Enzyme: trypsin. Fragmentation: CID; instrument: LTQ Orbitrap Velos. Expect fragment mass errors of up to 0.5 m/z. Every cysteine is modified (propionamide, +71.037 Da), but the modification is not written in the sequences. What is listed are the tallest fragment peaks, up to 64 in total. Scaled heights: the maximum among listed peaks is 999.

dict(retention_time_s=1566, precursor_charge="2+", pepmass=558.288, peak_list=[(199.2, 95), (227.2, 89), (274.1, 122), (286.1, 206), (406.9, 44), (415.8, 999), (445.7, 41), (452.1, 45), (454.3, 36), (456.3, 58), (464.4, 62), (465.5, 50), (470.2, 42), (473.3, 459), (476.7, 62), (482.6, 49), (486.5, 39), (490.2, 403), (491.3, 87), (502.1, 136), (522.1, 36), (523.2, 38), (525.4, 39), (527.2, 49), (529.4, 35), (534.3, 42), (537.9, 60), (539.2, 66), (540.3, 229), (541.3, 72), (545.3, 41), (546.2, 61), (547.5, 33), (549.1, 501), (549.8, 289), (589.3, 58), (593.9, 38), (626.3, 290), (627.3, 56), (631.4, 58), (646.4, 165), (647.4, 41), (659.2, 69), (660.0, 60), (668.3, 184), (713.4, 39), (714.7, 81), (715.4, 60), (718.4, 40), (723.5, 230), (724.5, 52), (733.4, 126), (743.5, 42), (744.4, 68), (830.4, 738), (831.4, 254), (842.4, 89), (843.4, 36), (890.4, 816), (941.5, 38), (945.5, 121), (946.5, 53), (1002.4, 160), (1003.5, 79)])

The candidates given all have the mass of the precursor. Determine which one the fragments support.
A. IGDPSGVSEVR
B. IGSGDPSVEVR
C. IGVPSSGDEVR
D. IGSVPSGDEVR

It's A: IGDPSGVSEVR. Ion types: b and y; matched: 18 for A, 10 for B, 10 for C and 10 for D.

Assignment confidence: 0.99
Ions assigned: y8(2+) (415.8), y8 (830.4), prec-H2O(2+) (549.1), y9(2+) (473.3), y4 (490.2), b7 (626.3), y8 M+1 (831.4), b3 (286.1), y6 (646.4), y10 (1002.4), y7 (733.4), y2 (274.1), y9 (945.5), b9 (842.4), y4 M+1 (491.3), y10 M+1 (1003.5), y7-H2O (715.4), y5 (589.3), b7 M+1 (627.3), y9 M+1 (946.5), b6 (527.2), b5-H2O (452.1), b5 (470.2), y6 M+1 (647.4), b8 (713.4), b10 (941.5), b9 M+1 (843.4)